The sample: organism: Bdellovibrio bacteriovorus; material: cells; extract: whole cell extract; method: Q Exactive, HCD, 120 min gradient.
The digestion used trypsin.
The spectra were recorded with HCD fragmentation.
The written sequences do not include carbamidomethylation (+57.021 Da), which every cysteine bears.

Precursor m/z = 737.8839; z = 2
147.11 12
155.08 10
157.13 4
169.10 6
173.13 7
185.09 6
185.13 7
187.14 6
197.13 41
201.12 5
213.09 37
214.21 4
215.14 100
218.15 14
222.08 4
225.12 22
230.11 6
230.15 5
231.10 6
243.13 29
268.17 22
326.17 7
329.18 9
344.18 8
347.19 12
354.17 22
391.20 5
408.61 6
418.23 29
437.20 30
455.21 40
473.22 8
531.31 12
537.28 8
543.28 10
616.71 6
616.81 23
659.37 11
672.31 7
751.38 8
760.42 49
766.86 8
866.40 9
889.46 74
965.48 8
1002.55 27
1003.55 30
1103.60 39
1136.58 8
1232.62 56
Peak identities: 147.11 (y1 +K), 218.15 (y2 +A), 347.19 (y3 +E), 418.23 (y4 +A), 531.31 (y5 +L), 659.37 (y6 +Q), 760.42 (y7 +T), 889.46 (y8 +E), 1002.55 (y9 +L), 1103.60 (y10 +T), 1232.62 (y11 +E), 616.81 (y11²⁺), 243.13 (b2 +EI), 473.22 (b4 +ET), 201.12 (y2-NH3), 329.18 (y3-H2O), 225.12 (b2-H2O), 354.17 (b3-H2O), 455.21 (b4-H2O), 215.14 (a2), 344.18 (a3), 157.13 (internal-LA-CO), 185.13 (internal-LA), 213.09 (internal-ET-H2O), 230.11 (internal-TQ), 231.10 (internal-ET), 1003.55 (y9+i)
Ranking:
#1 EIETLETQLAEAK [very strong]
PTMs: none; Molecular formula: C63H107N15O25; Calculated mass: 1473.7563 Da; Matched intensity: 75%; Protein match: histidine kinase (B9G79_03745, A0A1Z3N5I0); Location: 291-303; Protein's organism: Bdellovibrio bacteriovorus; Observed mass: 1473.753 Da